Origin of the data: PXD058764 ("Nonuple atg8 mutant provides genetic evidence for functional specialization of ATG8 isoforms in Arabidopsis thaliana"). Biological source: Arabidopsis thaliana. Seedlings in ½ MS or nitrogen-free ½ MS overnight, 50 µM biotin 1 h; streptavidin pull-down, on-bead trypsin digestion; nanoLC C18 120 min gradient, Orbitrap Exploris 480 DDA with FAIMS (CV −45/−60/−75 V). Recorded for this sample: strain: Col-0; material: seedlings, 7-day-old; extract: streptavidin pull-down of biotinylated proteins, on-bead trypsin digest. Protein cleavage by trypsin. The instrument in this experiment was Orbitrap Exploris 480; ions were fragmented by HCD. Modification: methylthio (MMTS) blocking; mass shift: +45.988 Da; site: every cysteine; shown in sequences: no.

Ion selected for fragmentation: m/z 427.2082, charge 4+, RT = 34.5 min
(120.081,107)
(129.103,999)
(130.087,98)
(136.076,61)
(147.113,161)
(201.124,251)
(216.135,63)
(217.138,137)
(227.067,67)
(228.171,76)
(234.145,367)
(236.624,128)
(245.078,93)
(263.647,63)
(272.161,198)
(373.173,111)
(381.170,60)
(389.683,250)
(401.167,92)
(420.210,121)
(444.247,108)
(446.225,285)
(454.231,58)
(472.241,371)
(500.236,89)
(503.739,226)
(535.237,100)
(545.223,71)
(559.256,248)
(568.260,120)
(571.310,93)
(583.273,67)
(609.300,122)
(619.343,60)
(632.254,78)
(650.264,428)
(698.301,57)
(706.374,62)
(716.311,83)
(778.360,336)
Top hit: VKEDVEDIKDDGESK 99%
Modified residues: none
Elemental formula: C70H116N18O31
Mass error: -1.0 ppm
Matched intensity: 77%
Cleavages seen: 11 of 14
Neutral mass: 1704.804 Da
Order taken from the database: V1-K2, E3-D4, G12-E13
Explained peaks: y1+ +K at 147.113, y2+ +S at 234.145, y4+ +GE at 420.210, y5+ +D at 535.237, y6+ +D at 650.264, y7+ +K at 778.360, y7++ at 389.683, y8++ +I at 446.225, y9++ +D at 503.739, y10++ +E at 568.260, b2+ +VK at 228.171, b4+ +ED at 472.241, b4++ at 236.624, b5+ +V at 571.310, y1-H2O+ at 129.103, y1-NH3+ at 130.087, y2-H2O+ at 216.135, y6-H2O+ at 632.254, y7-NH3++ at 381.170, y10-H2O++ at 559.256, b4-H2O+ at 454.231, a4+ at 444.247, int. ED-H2O at 227.067, int. ED at 245.078, int. KED at 373.173